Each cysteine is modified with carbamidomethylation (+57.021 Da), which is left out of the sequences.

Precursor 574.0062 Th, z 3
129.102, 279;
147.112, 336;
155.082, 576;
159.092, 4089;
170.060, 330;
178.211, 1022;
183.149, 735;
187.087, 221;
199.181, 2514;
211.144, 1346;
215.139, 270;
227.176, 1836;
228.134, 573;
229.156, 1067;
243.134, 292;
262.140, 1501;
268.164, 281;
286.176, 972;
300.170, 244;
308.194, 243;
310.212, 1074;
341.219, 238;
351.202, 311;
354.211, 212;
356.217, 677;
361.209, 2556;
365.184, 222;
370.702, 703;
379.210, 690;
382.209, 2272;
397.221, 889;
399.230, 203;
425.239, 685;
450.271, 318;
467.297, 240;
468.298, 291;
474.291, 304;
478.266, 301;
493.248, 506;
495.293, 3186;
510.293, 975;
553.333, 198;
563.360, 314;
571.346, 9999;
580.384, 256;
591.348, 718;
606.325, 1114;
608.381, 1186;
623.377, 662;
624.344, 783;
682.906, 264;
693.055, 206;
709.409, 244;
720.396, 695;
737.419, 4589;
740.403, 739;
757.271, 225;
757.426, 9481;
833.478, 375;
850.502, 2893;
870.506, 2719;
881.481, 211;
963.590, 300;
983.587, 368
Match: ILEPGLNLLWPIVDK - very strong, 99%
PTMs: none; Chemical formula: C83H134N18O21; Matched intensity: 87%; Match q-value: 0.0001; Residues whose order the peaks leave open: P4-G5
Assignments:
129.102 y1-H2O
147.112 y1
155.082 internal PG
159.092 imm W
183.149 internal PI-CO
199.181 a2
211.144 internal PI
215.139 internal LE-CO
227.176 b2
228.134 internal LN
243.134 internal LE
262.140 y2
268.164 internal PGL
286.176 y5++
300.170 internal LW
310.212 internal PIV
341.219 internal LNL
356.217 b3
361.209 y3
370.702 y6-NH3++
379.210 y6++
382.209 internal PGLN
397.221 internal LWP
425.239 internal PIVD
474.291 y4
495.293 internal PGLNL
510.293 b5
553.333 y5-H2O
571.346 y5
608.381 internal PGLNLL
623.377 b6
682.906 y12++
720.396 b7-NH3
737.419 b7
740.403 y6-NH3
757.426 y6
833.478 b8-NH3
850.502 b8
870.506 y7
963.590 b9
983.587 y8

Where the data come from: Species in the dataset: Spodoptera frugiperda and Trichoplusia ni. Experimental condition: strain: High Five; material: cells; extract: tryptic peptides, high pH reversed-phase prefractionated; method: MaxQuant Andromeda peak list, HCD FTMS. Protein digestion was performed with trypsin. The software merged each recognised isotope cluster into one peak at charge 1.